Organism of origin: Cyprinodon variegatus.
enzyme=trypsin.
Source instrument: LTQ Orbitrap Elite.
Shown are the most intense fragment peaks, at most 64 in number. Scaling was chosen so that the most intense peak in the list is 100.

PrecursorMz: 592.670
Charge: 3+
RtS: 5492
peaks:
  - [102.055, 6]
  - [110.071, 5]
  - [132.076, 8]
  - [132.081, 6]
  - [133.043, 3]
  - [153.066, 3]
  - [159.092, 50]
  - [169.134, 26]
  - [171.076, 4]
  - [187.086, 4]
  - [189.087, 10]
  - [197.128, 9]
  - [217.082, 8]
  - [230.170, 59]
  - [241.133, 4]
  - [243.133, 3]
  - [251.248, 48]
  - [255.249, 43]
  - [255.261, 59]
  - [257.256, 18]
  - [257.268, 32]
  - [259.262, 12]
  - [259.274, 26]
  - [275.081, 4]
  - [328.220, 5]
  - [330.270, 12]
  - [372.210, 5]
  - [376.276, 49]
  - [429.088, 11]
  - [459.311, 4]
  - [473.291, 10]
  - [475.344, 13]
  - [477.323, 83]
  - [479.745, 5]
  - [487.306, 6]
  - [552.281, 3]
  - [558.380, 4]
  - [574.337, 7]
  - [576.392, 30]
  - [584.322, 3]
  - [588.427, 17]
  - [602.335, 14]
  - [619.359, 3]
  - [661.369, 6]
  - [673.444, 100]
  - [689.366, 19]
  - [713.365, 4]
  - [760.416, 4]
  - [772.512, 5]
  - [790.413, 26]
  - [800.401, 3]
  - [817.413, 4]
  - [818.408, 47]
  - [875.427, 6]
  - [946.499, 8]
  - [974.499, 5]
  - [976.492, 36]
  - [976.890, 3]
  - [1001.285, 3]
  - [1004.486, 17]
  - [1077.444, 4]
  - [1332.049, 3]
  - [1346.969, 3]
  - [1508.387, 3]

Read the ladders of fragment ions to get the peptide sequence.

The uncharged mass of the precursor at m/z 592.670 (3+) is 1774.988 Da.

y ions: C-terminus first, starting mass water plus a proton (19.018):
y1 376.276: +357.258 = K(+229.16)
y2 477.323: +101.047 = T
y3 576.392: +99.069 = V
y4 673.444: +97.052 = P
y5 772.512: +99.068 = V
Delta (MH+ - last y): 1003.48 = a gap of unknown composition

Beginning at a proton (1.007), read the b ions from the N-terminus:
b2 217.082: +216.075 = tentatively D + T, or E + S, order unknown
b4 689.366: +472.284 = tentatively D + K(+229.16), order unknown
b5 818.408: +129.042 = E
b6 1004.486: +186.078 = W

Putting the steps together: [216.075][472.284]EWVPVTK[TMT6plex]. This is not a full sequence.

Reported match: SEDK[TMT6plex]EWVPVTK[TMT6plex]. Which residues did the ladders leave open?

216.075 Da is SE, whose residues add up to 216.075.
472.284 Da is DK[TMT6plex], whose residues add up to 472.285.
The whole peptide comes to 1774.987 Da, against 1774.988 measured.

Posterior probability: 98%
What each peak is: 673.444: y4; 477.323: y2; 230.170: cleaved tag; 159.092: imm. W; 376.276: y1; 818.408: b5; 976.492: a6; 576.392: y3; 169.134: int(VP-CO); 790.413: a5; 689.366: b4; 1004.486: b6; 602.335: int(EDK[TMT6plex]); 189.087: a2; 473.291: int(DK[TMT6plex]); 197.128: int(VP); 217.082: b2; 661.369: a4; 487.306: int(K[TMT6plex]E); 102.055: imm. E; 328.220: y4-H2O++; 772.512: y5; 558.380: y3-H2O; 459.311: y2-H2O; 584.322: int(EDK[TMT6plex]-H2O); 800.401: b5-H2O; 552.281: b7++